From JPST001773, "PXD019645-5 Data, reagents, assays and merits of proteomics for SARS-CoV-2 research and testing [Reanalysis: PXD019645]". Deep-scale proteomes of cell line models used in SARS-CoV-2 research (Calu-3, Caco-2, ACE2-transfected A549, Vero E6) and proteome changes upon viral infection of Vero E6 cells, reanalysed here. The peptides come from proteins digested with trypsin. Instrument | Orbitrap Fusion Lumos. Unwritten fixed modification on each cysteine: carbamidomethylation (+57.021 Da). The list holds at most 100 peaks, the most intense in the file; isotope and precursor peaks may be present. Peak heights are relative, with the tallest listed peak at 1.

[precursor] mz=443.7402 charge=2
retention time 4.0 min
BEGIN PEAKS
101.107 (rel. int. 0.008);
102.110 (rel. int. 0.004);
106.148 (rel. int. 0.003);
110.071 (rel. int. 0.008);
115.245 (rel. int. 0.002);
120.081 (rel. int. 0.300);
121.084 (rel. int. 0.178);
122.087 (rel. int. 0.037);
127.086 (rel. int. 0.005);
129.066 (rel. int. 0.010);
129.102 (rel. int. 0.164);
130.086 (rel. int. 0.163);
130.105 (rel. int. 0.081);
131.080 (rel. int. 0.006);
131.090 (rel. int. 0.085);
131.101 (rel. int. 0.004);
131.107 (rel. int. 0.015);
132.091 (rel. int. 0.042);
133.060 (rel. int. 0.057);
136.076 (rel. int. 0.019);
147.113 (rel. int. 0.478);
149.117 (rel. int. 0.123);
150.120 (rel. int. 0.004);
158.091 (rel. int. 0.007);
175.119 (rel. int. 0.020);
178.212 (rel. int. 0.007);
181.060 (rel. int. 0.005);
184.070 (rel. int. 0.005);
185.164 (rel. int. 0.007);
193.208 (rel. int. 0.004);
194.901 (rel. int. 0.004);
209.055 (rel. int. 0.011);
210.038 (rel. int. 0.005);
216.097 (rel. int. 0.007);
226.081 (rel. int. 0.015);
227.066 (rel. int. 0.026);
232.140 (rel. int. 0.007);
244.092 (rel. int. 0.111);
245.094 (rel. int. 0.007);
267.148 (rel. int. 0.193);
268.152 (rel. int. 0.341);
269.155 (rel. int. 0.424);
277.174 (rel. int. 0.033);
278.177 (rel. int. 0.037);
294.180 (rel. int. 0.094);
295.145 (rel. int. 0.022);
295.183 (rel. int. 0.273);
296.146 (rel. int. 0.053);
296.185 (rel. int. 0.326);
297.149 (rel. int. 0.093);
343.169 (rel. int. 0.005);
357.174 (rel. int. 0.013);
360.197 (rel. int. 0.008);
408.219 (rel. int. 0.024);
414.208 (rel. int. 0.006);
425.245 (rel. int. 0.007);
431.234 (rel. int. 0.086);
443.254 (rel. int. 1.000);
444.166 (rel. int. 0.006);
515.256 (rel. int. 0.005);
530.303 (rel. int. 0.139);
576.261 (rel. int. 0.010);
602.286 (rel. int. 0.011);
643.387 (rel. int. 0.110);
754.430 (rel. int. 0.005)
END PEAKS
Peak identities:
530.30 y5
244.09 b2
643.39 y6
431.23 y4
227.07 b2-NH3
175.12 y1
226.08 b2-H2O
357.17 b3
360.20 y3
216.10 a2
245.09 b2 M+1
232.14 y2
158.09 y1-NH3
414.21 y4-NH3
343.17 y3-NH3
Suggested sequence: DQIVAQGR (good)
Mods: none
Theoretical neutral mass: 885.4668 Da
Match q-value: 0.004
Precursor neutral mass: 885.466 Da
Residues whose order the peaks leave open: D1-Q2